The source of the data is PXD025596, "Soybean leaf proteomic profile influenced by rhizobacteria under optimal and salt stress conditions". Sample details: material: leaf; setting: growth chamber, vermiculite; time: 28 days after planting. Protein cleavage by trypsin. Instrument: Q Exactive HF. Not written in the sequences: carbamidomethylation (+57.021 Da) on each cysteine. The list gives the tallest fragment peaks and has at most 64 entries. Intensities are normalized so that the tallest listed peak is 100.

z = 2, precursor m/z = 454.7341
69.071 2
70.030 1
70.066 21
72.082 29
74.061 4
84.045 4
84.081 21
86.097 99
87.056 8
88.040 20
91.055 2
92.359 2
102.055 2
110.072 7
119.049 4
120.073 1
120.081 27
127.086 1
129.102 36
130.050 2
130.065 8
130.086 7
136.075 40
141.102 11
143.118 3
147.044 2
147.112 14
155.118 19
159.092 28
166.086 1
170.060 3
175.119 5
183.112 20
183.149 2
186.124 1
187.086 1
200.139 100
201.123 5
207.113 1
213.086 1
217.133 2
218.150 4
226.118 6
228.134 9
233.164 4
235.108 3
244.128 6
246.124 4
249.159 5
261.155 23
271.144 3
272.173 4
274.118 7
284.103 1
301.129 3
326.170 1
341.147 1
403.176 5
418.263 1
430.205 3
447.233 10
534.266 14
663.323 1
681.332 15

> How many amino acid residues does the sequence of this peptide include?
7 residues in total.

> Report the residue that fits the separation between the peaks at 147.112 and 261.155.
A residue mass of 114.043, that of asparagine (N), matches the observed gap of 114.043.

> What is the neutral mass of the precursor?
The neutral mass is 907.454 Da, from (m/z − 1.00728) × 2.

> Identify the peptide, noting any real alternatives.
NIFSWNK 0.99

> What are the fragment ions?
147.112 → y1
261.155 → y2
447.233 → y3
534.266 → y4
681.332 → y5
228.134 → b2
129.102 → y1-H2O
130.086 → y1-NH3
244.128 → y2-NH3
430.205 → y3-NH3
663.323 → y5-H2O
87.056 → a1
200.139 → a2
207.113 → internal FS-CO
235.108 → internal FS
246.124 → internal SW-CO
274.118 → internal SW
301.129 → internal WN
84.081 → Imm-K-NH3
86.097 → Imm-L/I
120.081 → Imm-F
159.092 → Imm-W